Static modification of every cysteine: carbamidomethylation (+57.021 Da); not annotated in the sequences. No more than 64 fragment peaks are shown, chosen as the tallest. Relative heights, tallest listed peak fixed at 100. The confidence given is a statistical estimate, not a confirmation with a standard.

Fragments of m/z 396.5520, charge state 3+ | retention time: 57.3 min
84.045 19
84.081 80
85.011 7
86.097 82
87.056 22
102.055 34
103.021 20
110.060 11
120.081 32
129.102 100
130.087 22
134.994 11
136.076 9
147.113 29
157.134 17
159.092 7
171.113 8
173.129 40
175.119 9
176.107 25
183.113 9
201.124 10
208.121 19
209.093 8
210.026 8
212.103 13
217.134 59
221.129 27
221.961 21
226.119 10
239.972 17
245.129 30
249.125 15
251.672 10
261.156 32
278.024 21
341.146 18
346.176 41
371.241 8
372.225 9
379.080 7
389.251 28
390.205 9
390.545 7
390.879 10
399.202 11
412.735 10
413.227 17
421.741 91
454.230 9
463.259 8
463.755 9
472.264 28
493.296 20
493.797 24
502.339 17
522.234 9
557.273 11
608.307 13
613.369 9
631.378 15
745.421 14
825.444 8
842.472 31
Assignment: PFTPNEIKNK
How sure: near certain
Calculated monoisotopic mass: 1186.6346 Da; Backbone bonds with an ion: 8 of 9; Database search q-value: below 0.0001; Observed mass: 1186.634 Da; Residues the ladder does not order: P1-F2
Interpreted peaks:
147.113,y1
261.156,y2
389.251,y3
502.339,y4
251.672,y4²⁺
631.378,y5
745.421,y6
842.472,y7
421.741,y7²⁺
472.264,y8²⁺
245.129,b2
346.176,b3
557.273,b5
129.102,y1-H2O
130.087,y1-NH3
371.241,y3-H2O
372.225,y3-NH3
613.369,y5-H2O
825.444,y7-NH3
412.735,y7-H2O²⁺
413.227,y7-NH3²⁺
463.259,y8-H2O²⁺
463.755,y8-NH3²⁺
217.134,a2
390.545,precursor-H2O³⁺
390.879,precursor-NH3³⁺
212.103,internal-PN
221.129,internal-FT-CO
249.125,internal-FT
341.146,internal-PNE
454.230,internal-PNEI
84.045,imm E-H2O
84.081,imm K-NH3
86.097,imm L/I
87.056,imm N
102.055,imm E
120.081,imm F

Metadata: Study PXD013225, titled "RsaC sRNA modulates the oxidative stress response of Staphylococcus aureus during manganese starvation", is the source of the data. The sample comes from Staphylococcus aureus. Sample conditions: material: cytoplasmic proteins; method: label-free nanoLC-MS/MS. Cleaved with trypsin.